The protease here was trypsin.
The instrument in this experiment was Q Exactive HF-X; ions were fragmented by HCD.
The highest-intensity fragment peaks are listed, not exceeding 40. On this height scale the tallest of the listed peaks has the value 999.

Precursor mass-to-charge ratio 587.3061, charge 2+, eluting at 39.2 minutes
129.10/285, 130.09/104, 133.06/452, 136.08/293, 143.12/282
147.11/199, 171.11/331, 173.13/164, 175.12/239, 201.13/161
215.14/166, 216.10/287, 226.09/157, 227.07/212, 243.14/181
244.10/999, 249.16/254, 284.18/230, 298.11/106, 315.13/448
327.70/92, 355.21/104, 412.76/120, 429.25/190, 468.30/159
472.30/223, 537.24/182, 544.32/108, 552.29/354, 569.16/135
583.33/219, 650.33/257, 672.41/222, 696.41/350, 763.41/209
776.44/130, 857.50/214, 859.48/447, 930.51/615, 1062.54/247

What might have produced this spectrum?
DQAYLDLAHK
Probability: 0.99

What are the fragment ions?
129.10 (y1-H2O), 130.09 (y1-NH3), 136.08 (Y immonium), 147.11 (y1), 216.10 (a2), 226.09 (b2-H2O), 227.07 (b2-NH3), 244.10 (b2), 284.18 (y2), 298.11 (b3-NH3), 315.13 (b3), 355.21 (y3), 468.30 (y4), 583.33 (y5), 696.41 (y6), 859.48 (y7), 930.51 (y8)

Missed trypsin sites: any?
None.